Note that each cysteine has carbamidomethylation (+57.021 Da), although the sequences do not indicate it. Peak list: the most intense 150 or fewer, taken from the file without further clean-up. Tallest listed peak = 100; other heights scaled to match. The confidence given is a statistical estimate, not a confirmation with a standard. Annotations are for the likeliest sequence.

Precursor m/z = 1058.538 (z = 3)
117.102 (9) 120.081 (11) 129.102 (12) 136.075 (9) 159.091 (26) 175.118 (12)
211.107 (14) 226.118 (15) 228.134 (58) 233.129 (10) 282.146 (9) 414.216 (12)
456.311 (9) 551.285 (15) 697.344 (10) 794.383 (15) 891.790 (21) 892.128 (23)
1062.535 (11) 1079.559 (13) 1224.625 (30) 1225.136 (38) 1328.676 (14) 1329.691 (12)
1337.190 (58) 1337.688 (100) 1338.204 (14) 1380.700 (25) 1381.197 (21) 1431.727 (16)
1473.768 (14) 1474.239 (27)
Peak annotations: 551.285 (y4) | 794.383 (y7) | 1431.727 (y13) | 1224.625 (y22^2) | 1337.190 (y24^2) | 1380.700 (y25^2) | 1473.768 (y26^2) | 228.134 (b2) | 414.216 (b3) | 129.102 (y1-H2O) | 1328.676 (y24-NH3^2) | 211.107 (b2-NH3) | 226.118 (int(PQ)) | 120.081 (imm F) | 159.091 (imm W) | 1225.136 (y22^2 iso1) | 1337.688 (y24^2 iso1) | 1381.197 (y25^2 iso1)
Peptide: VQWSPQGSFLATFHRPGIALWAGDQFEK
Reliability: 90%
Modified residues: none; Calculated mass: 3172.5883 Da; Bond coverage: 7 of 27; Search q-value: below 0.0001; From protein: Eukaryotic translation initiation factor 3 subunit B (TGME49_222860, A0A125YS99); Residues: 233-260; Taxon: Toxoplasma gondii; Observed mass: 3172.592 Da; Order taken from the database: V1-Q2, P5-Q6, G7-R15, P16-W21, A22-D24, Q25-K28

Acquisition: Sample organism: Toxoplasma gondii ME49. Recorded for this sample: strain: ME49; extract: in-gel tryptic digest. Proteins were proteolysed with trypsin. Spectra from Orbitrap Eclipse.